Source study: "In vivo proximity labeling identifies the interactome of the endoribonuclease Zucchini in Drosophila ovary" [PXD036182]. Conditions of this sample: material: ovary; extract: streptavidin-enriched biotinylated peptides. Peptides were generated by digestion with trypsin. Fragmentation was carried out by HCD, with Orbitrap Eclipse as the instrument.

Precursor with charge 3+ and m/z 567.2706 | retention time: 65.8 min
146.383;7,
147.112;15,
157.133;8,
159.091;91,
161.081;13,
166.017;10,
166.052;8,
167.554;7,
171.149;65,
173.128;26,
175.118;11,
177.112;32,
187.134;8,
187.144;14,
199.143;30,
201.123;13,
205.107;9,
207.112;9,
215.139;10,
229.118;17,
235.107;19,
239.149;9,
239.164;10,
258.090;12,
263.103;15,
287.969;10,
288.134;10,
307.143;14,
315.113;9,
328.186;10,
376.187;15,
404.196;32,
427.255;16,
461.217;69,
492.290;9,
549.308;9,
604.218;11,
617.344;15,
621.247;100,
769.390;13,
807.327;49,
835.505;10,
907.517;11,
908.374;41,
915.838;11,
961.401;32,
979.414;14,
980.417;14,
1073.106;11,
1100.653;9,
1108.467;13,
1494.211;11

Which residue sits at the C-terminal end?
Lysine (K).

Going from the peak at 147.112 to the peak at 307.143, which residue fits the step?
The difference is 160.031, which corresponds to cysteine (C) with carbamidomethylation, residue mass 160.031.

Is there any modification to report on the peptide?
Yes, it has carbamidomethylation on C10 and carbamidomethylation on C13.

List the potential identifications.
VVLDFFATWC(cam)GPC(cam)K, probability 0.99

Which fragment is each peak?
m/z 147.112: y1
m/z 159.091: imm W
m/z 171.149: a2
m/z 199.143: b2
m/z 201.123: internal LD-CO
m/z 229.118: internal LD
m/z 235.107: internal DF-CO
m/z 258.090: internal PC(cam)
m/z 263.103: internal DF
m/z 288.134: internal TW
m/z 307.143: y2
m/z 315.113: internal C(cam)GP
m/z 328.186: internal VLD
m/z 376.187: internal LDF
m/z 404.196: y3
m/z 427.255: b4
m/z 461.217: y4
m/z 604.218: y5-NH3
m/z 621.247: y5
m/z 807.327: y6
m/z 908.374: y7
m/z 961.401: y8-H2O
m/z 979.414: y8
m/z 980.417: y8 13C
m/z 1108.467: y9-H2O

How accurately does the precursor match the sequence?
The calculated m/z equals 567.2706; accordingly, the error equals +0.1 ppm.

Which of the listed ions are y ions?
y1, y2, y3, y4, y5, y6, y7 and y8.

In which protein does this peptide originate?
Thioredoxin-2 (Trx2, Q9V429), residues 23 to 36.

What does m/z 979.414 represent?
m/z 979.414 is identified as y8, representing the last 8 residues (ATWCGPCK), charge 1+.